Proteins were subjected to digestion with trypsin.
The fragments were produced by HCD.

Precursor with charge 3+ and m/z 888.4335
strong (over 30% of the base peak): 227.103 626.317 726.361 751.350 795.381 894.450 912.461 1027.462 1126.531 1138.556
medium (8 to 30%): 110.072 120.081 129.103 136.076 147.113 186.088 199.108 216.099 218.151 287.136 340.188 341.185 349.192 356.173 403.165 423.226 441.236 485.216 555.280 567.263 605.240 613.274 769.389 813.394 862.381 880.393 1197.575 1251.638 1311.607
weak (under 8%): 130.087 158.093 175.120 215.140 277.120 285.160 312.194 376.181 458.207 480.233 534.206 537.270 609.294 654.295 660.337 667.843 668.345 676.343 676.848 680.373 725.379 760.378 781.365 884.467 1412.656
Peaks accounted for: 751.350 y7, 894.450 b8-H2O, 1027.462 y9, 912.461 b8, 227.103 PE internal, 726.361 b6, 1126.531 y10, 1138.556 b10, 626.317 PEITNA internal, 795.381 b7-H2O, 880.393 y8, 769.389 b14^2+, 120.081 imm F, 813.394 b7, 340.188 PEI internal, 613.274 b5, 287.136 TNA internal, 110.072 imm H, 356.173 b3, 216.099 TN internal, 129.103 y1-H2O, 199.108 PE-CO internal, 1197.575 y11, 485.216 b4, 147.113 y1, 349.192 y3, 862.381 y8-H2O, 555.280 PEITN internal, 441.236 PEIT internal, 218.151 y2, 567.263 y5, 186.088 NA internal, 1311.607 y12, 403.165 PSSM internal, 1251.638 b11, 605.240 PSSMMA internal, 277.120 FE internal, 534.206 PSSMM internal, 480.233 y4, 1412.656 y13, 884.467 a8, 676.848 b12^2+, 668.345 b12-H2O^2+ M+1, 376.181 y7^2+, 654.295 y6, 130.087 y1-NH3, 215.140 IT internal, 667.843 b12-H2O^2+, 760.378 b14-H2O^2+, 158.093 NA-CO internal
Candidate sequences:
1. AFHEQLSVPEITNAVFEPSSMMAK: confident, 99%
PTMs: none
Intensity explained: 90%
Backbone bonds with an ion: 20 of 23
Measured neutral mass: 2662.279 Da